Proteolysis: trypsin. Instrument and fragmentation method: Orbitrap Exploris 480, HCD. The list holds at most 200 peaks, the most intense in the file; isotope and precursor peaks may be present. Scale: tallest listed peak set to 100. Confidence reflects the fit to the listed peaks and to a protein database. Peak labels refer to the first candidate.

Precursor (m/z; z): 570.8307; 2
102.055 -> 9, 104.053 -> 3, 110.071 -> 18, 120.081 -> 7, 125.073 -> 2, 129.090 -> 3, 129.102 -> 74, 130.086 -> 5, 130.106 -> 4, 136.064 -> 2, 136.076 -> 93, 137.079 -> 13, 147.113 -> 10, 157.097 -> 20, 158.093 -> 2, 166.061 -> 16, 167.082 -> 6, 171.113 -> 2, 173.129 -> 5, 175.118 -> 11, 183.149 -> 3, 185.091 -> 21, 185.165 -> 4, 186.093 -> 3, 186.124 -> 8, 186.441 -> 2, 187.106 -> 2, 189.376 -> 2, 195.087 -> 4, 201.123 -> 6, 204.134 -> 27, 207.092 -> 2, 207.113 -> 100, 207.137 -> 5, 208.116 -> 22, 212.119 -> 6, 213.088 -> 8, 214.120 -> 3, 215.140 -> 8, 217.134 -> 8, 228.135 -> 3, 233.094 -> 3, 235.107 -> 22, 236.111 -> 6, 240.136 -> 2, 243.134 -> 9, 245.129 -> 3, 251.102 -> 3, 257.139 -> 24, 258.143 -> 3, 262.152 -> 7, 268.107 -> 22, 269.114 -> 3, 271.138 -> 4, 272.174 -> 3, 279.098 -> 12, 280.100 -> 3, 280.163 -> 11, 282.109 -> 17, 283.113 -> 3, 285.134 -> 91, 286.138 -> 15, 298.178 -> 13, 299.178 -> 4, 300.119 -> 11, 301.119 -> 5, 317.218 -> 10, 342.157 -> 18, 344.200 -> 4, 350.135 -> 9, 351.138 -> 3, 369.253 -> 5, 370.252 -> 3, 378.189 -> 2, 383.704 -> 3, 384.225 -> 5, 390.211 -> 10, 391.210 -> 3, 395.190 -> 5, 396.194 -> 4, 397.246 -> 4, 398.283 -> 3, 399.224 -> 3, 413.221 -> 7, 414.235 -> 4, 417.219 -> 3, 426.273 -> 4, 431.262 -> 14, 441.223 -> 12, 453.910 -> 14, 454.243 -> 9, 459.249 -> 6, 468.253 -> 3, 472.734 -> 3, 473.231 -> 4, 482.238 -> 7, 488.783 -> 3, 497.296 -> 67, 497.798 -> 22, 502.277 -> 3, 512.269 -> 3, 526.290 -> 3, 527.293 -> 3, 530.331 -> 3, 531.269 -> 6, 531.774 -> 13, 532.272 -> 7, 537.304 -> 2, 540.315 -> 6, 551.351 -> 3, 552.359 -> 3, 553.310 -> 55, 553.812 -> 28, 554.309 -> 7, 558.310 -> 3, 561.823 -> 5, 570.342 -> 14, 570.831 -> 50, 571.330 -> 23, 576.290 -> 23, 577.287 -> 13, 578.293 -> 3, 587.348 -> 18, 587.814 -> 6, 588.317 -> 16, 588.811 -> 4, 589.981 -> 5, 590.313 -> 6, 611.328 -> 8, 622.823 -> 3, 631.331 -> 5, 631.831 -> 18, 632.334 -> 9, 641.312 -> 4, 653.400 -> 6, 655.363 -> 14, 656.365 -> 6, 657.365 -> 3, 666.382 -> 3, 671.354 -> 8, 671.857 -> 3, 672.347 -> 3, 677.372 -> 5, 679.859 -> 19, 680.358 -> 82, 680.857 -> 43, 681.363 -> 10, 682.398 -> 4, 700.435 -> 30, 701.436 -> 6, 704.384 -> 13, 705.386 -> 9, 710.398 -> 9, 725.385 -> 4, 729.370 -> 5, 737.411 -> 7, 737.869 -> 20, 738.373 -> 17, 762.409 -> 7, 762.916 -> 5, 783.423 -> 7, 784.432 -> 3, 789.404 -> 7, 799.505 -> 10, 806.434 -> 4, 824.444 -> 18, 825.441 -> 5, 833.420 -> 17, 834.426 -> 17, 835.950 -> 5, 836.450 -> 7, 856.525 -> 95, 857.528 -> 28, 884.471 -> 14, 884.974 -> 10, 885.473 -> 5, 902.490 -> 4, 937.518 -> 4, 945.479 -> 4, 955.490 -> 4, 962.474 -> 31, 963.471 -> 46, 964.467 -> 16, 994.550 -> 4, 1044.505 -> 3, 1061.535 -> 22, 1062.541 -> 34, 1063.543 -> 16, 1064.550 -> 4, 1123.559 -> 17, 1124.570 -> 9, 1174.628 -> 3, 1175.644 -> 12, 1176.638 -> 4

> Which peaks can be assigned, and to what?
- 856.525: y(9)
- 285.134: b(2)
- 129.102: y(1)-H2O
- 497.296: y(10)^2
- 570.831: precursor^2
- 700.435: y(7)
- 857.528: y(9) 13C
- 204.134: y(2)
- 257.139: a(2)
- 571.330: precursor^2 13C
- 497.798: y(10)^2 13C
- 587.348: y(6)
- 342.157: b(3)
- 824.444: b(8)
- 110.071: imm. H
- 286.138: b(2) 13C
- 431.262: y(4)
- 441.223: b(4)
- 317.218: y(3)
- 799.505: y(8)
- 147.113: y(1)
- 710.398: b(7)
- 186.124: y(2)-H2O
- 611.328: b(6)
- 120.081: imm. F
- 701.436: y(7) 13C
- 130.086: y(1)-NH3
- 825.441: b(8) 13C
- 561.823: precursor-H2O^2
- 384.225: int. LGVN
- 414.235: y(4)-NH3
- 271.138: int. GVN
- 937.518: b(9)
- 130.106: y(1)-H2O 13C
- 994.550: b(10)
- 806.434: b(8)-H2O
- 530.331: y(5)
- 258.143: a(2) 13C
- 488.783: y(10)-NH3^2
- 187.106: y(2)-NH3

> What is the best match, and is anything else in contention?
FHGVLGVNIGK - secure
Another precursor seems to contribute: AYDPSLVEEKWQSR, charge 3, m/z 569.95; its peaks: y(1) 175.118, b(2) 235.107, y(2) 262.152, b(3) 350.135, y(3) 390.211, y(4) 576.290, y(5) 704.384, y(6) 833.420, y(7) 962.474, y(8) 1061.535, y(9) 1174.628